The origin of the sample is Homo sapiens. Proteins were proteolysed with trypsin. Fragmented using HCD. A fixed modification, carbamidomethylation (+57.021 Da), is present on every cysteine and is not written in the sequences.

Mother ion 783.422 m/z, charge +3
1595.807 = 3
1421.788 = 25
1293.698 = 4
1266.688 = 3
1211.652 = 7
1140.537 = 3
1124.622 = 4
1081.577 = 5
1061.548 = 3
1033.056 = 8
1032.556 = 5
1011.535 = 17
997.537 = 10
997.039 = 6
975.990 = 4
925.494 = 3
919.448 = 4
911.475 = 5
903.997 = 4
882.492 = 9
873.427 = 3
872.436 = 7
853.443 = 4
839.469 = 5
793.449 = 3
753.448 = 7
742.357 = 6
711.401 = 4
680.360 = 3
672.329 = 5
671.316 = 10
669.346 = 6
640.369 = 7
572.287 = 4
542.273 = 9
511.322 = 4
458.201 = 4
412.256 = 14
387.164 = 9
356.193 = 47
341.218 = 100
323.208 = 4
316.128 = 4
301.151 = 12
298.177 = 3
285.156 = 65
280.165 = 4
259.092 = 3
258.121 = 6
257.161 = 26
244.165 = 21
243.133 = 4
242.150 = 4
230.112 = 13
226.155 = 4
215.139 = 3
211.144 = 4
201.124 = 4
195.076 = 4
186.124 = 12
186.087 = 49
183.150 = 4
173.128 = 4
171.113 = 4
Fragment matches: 244.165 = y2 +PK; 341.218 = y3 +P; 171.113 = y3++; 412.256 = y4 +A; 511.322 = y5 +V; 640.369 = y6 +E; 753.448 = y7 +I; 882.492 = y8 +E; 1011.535 = y9 +E; 1124.622 = y10 +I; 1211.652 = y11 +S; 1421.788 = y13 +PL; 711.401 = y13++; 839.469 = y16++ +AGK; 903.997 = y17++ +E; 997.039 = y18++ +W; 1032.556 = y19++ +A; 186.087 = b2 +(carb)-AA; 285.156 = b3 +V; 356.193 = b4 +A; 542.273 = b5 +W; 671.316 = b6 +E; 742.357 = b7 +A; 1595.807 = b15; 226.155 = y2-H2O; 323.208 = y3-H2O; 257.161 = a3; 173.128 = int LS-CO; 183.150 = int PL-CO; 186.124 = int GK; 201.124 = int LS; 211.144 = int PL; 215.139 = int IE-CO; 242.150 = int AVA; 243.133 = int IE; 259.092 = int EE; 280.165 = int PLS-H2O; 298.177 = int PLS; 316.128 = int WE; 387.164 = int AWE; 458.201 = int AWEA; 669.346 = int PLSIEE; 997.537 = y18++ isotope; 1033.056 = y19++ isotope
ID: (carb)-AAVAWEAGKPLSIEEIEVAPPK, 99%
PTMs: carbamylation on the N-terminus; Chemical formula: C107H170N26O33; Share of listed intensity explained: 85%; Backbone bonds with an ion: 17 of 21; From protein: Alcohol dehydrogenase class-3 (ADH5, P11766); Residues: 10-31; Neutral mass: 2347.244 Da